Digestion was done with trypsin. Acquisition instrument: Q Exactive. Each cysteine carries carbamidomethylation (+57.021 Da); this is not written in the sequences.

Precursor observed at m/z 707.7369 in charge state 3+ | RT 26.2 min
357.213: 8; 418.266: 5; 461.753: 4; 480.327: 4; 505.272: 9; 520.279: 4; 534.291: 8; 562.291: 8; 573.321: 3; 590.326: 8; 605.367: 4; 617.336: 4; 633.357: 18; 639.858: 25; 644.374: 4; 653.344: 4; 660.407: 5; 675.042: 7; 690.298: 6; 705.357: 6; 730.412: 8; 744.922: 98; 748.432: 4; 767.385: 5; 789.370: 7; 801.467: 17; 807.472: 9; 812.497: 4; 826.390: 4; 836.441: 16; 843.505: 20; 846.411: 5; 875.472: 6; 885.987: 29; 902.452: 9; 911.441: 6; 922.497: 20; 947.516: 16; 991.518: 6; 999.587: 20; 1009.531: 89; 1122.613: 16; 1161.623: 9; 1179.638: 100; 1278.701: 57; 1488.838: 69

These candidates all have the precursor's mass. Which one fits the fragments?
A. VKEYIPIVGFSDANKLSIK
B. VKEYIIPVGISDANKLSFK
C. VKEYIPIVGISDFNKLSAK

Select C (VKEYIPIVGISDFNKLSAK).

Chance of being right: 99%
Assignments:
  357.213 b3
  418.266 y4
  461.753 y8^2
  505.272 y9^2
  520.279 b4
  534.291 internal KEYI
  590.326 y11^2
  605.367 a5
  633.357 b5
  639.858 y12^2
  660.407 y6
  730.412 b6
  744.922 y14^2
  801.467 y15^2
  807.472 y7
  843.505 b7
  922.497 y8
  947.516 y17^2
  991.518 y9-H2O
  999.587 b9
  1009.531 y9
  1122.613 y10
  1161.623 y11-H2O
  1179.638 y11
  1278.701 y12
  1488.838 y14